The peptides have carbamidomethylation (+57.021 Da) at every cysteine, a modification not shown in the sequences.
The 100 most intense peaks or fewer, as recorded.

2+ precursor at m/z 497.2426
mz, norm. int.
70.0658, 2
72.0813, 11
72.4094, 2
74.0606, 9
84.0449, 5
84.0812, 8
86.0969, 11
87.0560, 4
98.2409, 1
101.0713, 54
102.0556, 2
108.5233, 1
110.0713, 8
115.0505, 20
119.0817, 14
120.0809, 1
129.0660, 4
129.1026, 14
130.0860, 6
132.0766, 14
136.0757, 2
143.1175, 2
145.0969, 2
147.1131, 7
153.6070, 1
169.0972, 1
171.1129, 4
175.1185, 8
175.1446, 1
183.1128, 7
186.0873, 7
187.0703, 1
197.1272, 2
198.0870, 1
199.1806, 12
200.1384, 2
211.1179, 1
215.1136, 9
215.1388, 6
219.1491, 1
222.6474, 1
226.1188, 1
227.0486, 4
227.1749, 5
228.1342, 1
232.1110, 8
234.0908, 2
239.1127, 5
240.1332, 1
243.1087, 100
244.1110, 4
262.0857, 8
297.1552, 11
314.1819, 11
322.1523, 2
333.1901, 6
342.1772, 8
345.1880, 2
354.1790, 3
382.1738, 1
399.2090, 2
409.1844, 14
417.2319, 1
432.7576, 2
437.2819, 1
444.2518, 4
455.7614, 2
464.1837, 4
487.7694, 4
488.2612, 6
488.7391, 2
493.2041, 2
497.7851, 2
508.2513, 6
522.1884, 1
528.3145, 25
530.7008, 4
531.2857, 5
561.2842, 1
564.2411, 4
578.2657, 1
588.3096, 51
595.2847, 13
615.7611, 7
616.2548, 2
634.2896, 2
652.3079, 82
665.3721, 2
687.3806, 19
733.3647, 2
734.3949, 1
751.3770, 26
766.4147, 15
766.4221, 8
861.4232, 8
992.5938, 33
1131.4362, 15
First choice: GGQVGSVSM(+15.99)R, 99%
Chemical formula: C38H68N14O15S; Calculated monoisotopic mass: 992.4709 Da; Error: -0.3 ppm; Matched intensity: 56%; Bonds covered: 8 of 9; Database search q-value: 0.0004; Neutral mass: 992.471 Da; Residues the ladder does not order: none
Assigned peaks: 243.1087 (b3), 652.3079 (y6), 101.0713 (imm. Q), 588.3096 (y6-CH4SO), 751.3770 (y7), 115.0505 (b2), 687.3806 (y7-CH4SO), 409.1844 (y3), 595.2847 (y5), 72.0813 (imm. V), 314.1819 (a4), 215.1136 (a3), 861.4232 (y8-H2O), 342.1772 (b4), 175.1185 (y1), 508.2513 (y4), 531.2857 (y5-CH4SO), 84.0449 (imm. Q-NH3), 87.0560 (a2), 244.1110 (b3 isotope), 345.1880 (y3-CH4SO), 634.2896 (y6-H2O), 733.3647 (y7-H2O), 322.1523 (y2), 382.1738 (b5-NH3), 578.2657 (y5-NH3)

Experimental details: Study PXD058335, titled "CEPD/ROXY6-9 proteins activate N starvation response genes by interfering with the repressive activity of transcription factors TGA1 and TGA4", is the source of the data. Organism of origin: Arabidopsis thaliana. Recorded for this sample: strain: Col-0; material: root; treatment: biotin 150 µM, 1 h; extract: streptavidin pull-down of biotinylated proteins. The protease used was trypsin. Data acquired on Q Exactive HF. The software merged each recognised isotope cluster into one peak at charge 1.